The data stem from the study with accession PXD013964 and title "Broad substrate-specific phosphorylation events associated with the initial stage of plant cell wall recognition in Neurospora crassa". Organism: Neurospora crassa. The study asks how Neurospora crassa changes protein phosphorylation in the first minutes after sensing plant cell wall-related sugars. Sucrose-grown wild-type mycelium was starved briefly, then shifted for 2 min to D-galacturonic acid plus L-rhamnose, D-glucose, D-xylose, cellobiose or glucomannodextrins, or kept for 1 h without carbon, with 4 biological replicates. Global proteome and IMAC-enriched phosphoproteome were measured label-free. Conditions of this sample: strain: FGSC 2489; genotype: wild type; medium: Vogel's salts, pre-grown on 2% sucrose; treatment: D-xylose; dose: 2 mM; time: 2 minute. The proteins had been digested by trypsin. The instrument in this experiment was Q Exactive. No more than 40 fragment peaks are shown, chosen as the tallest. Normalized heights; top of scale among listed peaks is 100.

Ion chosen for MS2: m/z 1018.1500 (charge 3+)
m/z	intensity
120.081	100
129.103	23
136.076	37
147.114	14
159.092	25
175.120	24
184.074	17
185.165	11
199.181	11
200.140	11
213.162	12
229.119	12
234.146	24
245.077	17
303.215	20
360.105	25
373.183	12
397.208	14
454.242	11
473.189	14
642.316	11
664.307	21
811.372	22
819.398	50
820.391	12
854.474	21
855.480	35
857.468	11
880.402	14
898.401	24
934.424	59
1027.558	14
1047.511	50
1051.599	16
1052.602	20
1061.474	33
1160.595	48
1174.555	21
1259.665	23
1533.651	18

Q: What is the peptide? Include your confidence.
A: RTDYQFSYIDEDFLVLIDSNGEEKR
Probability correct: 0.99
Also possible: none in contention

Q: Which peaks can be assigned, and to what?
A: y1+ +R = 175.12 | y2+ +K = 303.22 | y7+ = 819.40 | y8+ +D = 934.42 | y9+ +I = 1047.51 | y10+ +L = 1160.60 | y11+ +V = 1259.67 | b3+ +RTD = 373.18 | b5+ +YQ = 664.31 | b6+ +F = 811.37 | b7+ +S = 898.40 | b8+ +Y = 1061.47 | b9+ +I = 1174.56 | b12+ +DED = 1533.65 | b7-H2O+ = 880.40 | internal-LV-CO = 185.17 | internal-LV = 213.16 | internal-ID = 229.12 | internal-DE = 245.08 | internal-DED = 360.11 | internal-IDED = 473.19 | imm(F) = 120.08 | imm(Y) = 136.08

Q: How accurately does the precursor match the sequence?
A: Calc. m/z 1018.1560, error -5.9 ppm.

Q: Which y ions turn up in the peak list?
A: y1, y2, y7, y8, y9, y10 and y11.